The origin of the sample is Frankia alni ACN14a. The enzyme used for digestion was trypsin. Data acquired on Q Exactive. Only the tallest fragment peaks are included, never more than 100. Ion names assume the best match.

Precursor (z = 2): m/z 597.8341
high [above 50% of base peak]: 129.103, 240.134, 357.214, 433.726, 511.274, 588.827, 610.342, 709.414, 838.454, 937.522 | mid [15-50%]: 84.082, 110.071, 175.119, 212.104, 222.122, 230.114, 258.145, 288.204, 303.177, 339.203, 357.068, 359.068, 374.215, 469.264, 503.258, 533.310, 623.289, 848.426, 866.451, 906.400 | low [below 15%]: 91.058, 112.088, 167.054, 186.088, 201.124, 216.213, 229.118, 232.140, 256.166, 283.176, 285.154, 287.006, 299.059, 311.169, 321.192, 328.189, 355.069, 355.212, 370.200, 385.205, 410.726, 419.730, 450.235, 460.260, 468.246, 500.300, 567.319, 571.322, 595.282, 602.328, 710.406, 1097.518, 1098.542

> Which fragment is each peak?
{"175.119": "y1 +R", "232.140": "y2 +G", "303.177": "y3 +A", "374.215": "y4 +A", "511.274": "y5 +H", "610.342": "y6 +V", "709.414": "y7 +V", "355.212": "y7^2+", "838.454": "y8 +E", "419.730": "y8^2+", "937.522": "y9 +V", "469.264": "y9^2+", "533.310": "y10^2+ +K", "258.145": "b2 +EK", "357.214": "b3 +V", "410.726": "y8-H2O^2+", "460.260": "y9-H2O^2+", "240.134": "b2-H2O", "339.203": "b3-H2O", "468.246": "b4-H2O", "567.319": "b5-H2O", "588.827": "prec-H2O^2+", "201.124": "VE-CO internal", "229.118": "VE internal", "328.189": "VEV internal", "84.082": "K-NH3 immonium", "110.071": "H immonium", "112.088": "R-NH3 immonium"}

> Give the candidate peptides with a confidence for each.
EKVEVVHAAGR
ID confidence: 99%

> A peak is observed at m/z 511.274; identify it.
The peak at m/z 511.274 is assigned to y5, which represents the last 5 residues (HAAGR), charge 1+.

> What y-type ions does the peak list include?
y1, y2, y3, y4, y5, y6, y7, y8, y9 and y10.

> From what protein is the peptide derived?
NAD(P)H dehydrogenase (quinone) (FRAAL1206, Q0RRF1), residues 134 to 144.

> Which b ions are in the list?
b2 and b3.